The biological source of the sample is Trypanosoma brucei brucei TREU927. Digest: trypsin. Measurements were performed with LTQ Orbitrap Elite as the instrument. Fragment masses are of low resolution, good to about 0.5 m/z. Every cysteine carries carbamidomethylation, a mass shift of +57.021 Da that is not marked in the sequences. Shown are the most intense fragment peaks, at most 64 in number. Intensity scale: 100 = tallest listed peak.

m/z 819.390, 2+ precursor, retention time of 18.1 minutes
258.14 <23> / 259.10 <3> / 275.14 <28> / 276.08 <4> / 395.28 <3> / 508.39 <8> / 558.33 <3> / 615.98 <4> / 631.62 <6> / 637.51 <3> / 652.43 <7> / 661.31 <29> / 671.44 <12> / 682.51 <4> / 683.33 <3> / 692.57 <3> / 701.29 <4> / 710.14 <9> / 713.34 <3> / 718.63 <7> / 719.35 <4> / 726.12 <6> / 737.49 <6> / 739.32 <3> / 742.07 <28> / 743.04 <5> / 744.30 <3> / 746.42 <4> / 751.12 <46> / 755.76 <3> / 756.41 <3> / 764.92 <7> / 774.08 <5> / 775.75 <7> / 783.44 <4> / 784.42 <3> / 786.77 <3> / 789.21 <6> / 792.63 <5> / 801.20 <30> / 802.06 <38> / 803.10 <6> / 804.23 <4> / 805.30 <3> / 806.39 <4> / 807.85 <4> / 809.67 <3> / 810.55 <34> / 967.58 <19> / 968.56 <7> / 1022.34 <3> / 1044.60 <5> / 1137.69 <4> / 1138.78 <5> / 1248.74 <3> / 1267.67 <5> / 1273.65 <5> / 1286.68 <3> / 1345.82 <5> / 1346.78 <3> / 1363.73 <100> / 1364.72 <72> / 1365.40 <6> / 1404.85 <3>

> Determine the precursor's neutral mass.
1636.765 Da, i.e. (m/z − 1.00728) × 2.

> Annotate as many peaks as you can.
- 258.14: b2-NH3
- 275.14: b2
- 558.33: b5
- 671.44: b6
- 682.51: y12^2+
- 739.32: y6-H2O
- 742.07: y13-H2O^2+
- 751.12: y13^2+
- 810.55: precursor-H2O^2+
- 967.58: y8
- 968.56: y8 isotope
- 1044.60: b9
- 1137.69: y10
- 1248.74: y11-H2O
- 1273.65: b11
- 1345.82: y12-H2O
- 1363.73: y12
- 1364.72: y12 isotope
- 1404.85: b12

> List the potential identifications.
1) HHPEGLPLYNDMSK | 99%

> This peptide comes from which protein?
50S ribosomal protein L13, putative (Tb04.5E12.380, Q580D5), residues 21 to 34.

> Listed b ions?
b2, b5, b6, b9, b11 and b12.

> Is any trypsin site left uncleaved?
Zero missed sites.